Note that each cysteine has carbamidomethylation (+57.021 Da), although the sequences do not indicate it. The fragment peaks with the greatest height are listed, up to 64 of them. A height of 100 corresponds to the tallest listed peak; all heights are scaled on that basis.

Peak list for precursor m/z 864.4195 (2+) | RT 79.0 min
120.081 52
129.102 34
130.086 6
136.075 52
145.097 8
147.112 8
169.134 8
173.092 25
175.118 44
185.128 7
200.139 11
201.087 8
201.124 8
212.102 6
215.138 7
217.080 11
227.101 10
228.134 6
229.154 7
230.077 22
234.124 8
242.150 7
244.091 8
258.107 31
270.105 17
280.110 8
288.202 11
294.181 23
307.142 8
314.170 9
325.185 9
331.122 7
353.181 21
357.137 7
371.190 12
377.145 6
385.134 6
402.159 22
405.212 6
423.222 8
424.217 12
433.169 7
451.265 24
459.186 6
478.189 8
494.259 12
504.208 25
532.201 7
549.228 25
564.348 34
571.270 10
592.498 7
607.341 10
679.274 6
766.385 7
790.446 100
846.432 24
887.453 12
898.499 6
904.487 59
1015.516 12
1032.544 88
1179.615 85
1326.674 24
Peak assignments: 175.118 is y(1) +R | 288.202 is y(2) +I | 451.265 is y(3) +Y | 564.348 is y(4) +L | 790.446 is y(6) +PE | 904.487 is y(7) +N | 1032.544 is y(8) +Q | 1179.615 is y(9) +F | 1326.674 is y(10) +F | 173.092 is b(2) +AT | 402.159 is b(4) +DN | 549.228 is b(5) +F | 887.453 is y(7)-NH3 | 1015.516 is y(8)-NH3 | 270.105 is b(3)-H2O | 385.134 is b(4)-NH3 | 532.201 is b(5)-NH3 | 679.274 is b(6)-NH3 | 145.097 is a(2) | 212.102 is int(NP) | 217.080 is int(TD) | 227.101 is int(PE) | 230.077 is int(DN) | 331.122 is int(TDN) | 377.145 is int(DNF) | 478.189 is int(TDNF) | 120.081 is F immonium | 136.075 is Y immonium
Sequence: ATDNFFQNPELYIR (almost certain, 99%)
Molecular formula: C79H114N20O24
Calculated mass: 1726.8315 Da
Precursor mass error: -4.1 ppm
Intensity explained: 66%
Backbone bonds with an ion: 10 of 13
Taxon: Homo sapiens
Observed mass: 1726.824 Da
Stretches of unproven order: A1-T2, D3-N4, P9-E10

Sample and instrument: Material from Homo sapiens was analysed. Sample conditions: clinical group: rheumatoid arthritis; material: CD14+ monocytes; treatment: tocilizumab; time: 4 months; method: LC-MS/MS Q Exactive. Which fragmentation method? HCD.